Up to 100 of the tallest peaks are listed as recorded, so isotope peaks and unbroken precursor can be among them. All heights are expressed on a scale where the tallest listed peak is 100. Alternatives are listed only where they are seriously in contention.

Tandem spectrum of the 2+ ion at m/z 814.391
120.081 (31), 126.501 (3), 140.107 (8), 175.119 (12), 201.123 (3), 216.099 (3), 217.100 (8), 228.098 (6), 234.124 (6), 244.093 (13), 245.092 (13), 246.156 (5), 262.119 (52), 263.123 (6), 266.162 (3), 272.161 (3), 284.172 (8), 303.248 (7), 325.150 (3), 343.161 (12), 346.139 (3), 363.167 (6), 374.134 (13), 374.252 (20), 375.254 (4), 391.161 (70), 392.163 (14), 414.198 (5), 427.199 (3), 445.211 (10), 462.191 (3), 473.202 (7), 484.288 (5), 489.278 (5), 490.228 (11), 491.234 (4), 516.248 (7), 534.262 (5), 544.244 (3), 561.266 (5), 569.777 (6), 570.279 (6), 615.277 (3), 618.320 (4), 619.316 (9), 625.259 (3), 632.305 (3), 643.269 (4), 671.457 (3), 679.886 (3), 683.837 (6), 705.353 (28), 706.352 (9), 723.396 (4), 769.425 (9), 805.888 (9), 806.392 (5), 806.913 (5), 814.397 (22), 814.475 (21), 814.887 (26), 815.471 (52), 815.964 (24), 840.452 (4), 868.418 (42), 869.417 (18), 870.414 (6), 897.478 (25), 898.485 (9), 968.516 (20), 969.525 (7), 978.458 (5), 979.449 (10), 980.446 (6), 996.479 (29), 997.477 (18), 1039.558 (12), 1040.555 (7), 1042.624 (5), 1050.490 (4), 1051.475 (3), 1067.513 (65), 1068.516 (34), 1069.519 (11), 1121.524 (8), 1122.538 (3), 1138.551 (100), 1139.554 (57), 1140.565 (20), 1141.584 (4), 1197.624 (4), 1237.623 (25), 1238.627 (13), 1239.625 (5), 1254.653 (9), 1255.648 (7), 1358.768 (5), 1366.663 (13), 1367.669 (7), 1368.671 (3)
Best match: FNEVAAQYSEDKAR - 99%
Chemical formula: C70H106N20O25
Calculated mass: 1626.7638 Da
Species: Homo sapiens
Order not fixed by the main ion series: F1-N2
Assignments: 120.081: imm F | 175.119: y1 | 216.099: int. NE-CO | 234.124: a2 | 244.093: int. NE | 245.092: b2-NH3 | 246.156: y2 | 262.119: b2 | 263.123: b2 isotope | 325.150: int. NEV-H2O | 343.161: int. NEV | 363.167: a3 | 374.134: b3-NH3 | 374.252: y3 | 375.254: y3 isotope | 391.161: b3 | 392.163: b3 isotope | 414.198: int. NEVA | 473.202: b4-NH3 | 489.278: y4 | 490.228: b4 | 491.234: b4 isotope | 534.262: y9++ | 544.244: b5-NH3 | 561.266: b5 | 569.777: y10++ | 570.279: y10++ isotope | 615.277: b6-NH3 | 618.320: y5 | 619.316: y11++ | 632.305: b6 | 683.837: y12++ | 705.353: y6 | 706.352: y6 isotope | 868.418: y7 | 869.417: y7 isotope | 870.414: y7 2nd isotope | 978.458: y8-H2O | 979.449: y8-NH3 | 980.446: y8-NH3 isotope | 996.479: y8 | 997.477: y8 isotope | 1050.490: y9-NH3 | 1067.513: y9 | 1068.516: y9 isotope | 1069.519: y9 2nd isotope | 1121.524: y10-NH3 | 1122.538: y10-NH3 isotope | 1138.551: y10 | 1139.554: y10 isotope | 1140.565: y10 2nd isotope | 1237.623: y11 | 1238.627: y11 isotope | 1239.625: y11 2nd isotope | 1366.663: y12 | 1367.669: y12 isotope | 1368.671: y12 2nd isotope

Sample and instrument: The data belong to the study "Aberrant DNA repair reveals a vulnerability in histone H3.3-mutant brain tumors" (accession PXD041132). Taxon: Homo sapiens. Experimental condition: strain: U2OS; material: cells (histone gel bands from total extract). Protease: trypsin. The peptide ions were fragmented by HCD; the mass spectrometer was Q Exactive HF.